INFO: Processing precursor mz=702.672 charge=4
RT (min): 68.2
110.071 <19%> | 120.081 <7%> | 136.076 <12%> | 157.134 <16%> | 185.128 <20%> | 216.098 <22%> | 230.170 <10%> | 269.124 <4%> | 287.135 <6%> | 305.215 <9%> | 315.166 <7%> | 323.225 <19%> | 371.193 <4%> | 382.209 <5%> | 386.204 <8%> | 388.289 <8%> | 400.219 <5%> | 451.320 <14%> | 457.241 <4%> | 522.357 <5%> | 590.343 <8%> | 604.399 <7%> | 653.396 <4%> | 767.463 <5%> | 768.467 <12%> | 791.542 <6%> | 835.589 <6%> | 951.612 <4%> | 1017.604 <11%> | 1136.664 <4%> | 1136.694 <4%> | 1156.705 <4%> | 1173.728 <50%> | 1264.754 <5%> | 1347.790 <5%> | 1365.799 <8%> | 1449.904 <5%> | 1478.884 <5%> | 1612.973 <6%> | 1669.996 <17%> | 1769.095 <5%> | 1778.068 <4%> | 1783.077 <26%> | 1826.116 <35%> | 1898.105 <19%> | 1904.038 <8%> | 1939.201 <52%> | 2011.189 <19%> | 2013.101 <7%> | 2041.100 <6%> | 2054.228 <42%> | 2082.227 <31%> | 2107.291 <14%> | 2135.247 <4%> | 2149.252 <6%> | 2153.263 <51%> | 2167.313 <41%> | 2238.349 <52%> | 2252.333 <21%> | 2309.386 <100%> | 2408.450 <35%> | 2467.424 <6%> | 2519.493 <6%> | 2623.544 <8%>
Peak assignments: 451.32 [y1+ +K[TMTpro]] | 791.54 [y4+ +AIR] | 1173.73 [y8+] | 1769.10 [y10+ +YK[TMTpro]] | 1826.12 [y11+ +G] | 1939.20 [y12+ +L] | 2054.23 [y13+ +D] | 2167.31 [y14+ +L] | 2238.35 [y15+ +A] | 2309.39 [y16+ +A] | 2408.45 [y17+ +V] | 2623.54 [y19+ +SQ] | 1347.79 [y20++ +A] | 185.13 [b2+ +IA] | 400.22 [b4+ +SQ] | 1156.71 [y8-NH3+] | 2519.49 [y18-NH3+] | 382.21 [b4-H2O+] | 157.13 [a2+] | 216.10 [internal-SQ] | 269.12 [internal-ASQ-H2O] | 287.14 [internal-ASQ] | 315.17 [internal-SQV] | 371.19 [internal-AALD] | 386.20 [internal-ASQV] | 653.40 [internal-GYK[TMTpro]] | 136.08 [imm(Y)] | 305.22 [intact tag]
Interpretation: IASQVAALDLGYK[TMTpro]PGVEAIRK[TMTpro]
Confidence: 0.99
Mods: a TMTpro tag on K13 and a TMTpro tag on K21; Elemental formula: C115[13C]14H217N29[15N]4O35; Theoretical neutral mass: 2806.6566 Da; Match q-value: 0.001; Source protein: NADH-ubiquinone oxidoreductase 75 kDa subunit, mitochondrial (Ndufs1, Q66HF1); Location: 519-539; Protein's organism: Rattus norvegicus; Precursor neutral mass: 2806.659 Da

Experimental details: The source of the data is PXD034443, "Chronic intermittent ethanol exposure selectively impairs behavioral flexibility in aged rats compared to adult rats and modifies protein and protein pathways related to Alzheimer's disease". Sample source (organism): Rattus norvegicus. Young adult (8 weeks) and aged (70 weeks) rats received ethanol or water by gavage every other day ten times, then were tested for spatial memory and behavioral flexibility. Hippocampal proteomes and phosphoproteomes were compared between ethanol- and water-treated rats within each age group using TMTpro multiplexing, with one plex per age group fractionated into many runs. Conditions of this sample: material: hippocampus; time: young adult (8 weeks old at start); tmt mix: ethanol gavage and water gavage rats; fraction: 10. The protein sample was treated with trypsin for digestion. Tandem mass spectra were obtained on Q Exactive HF.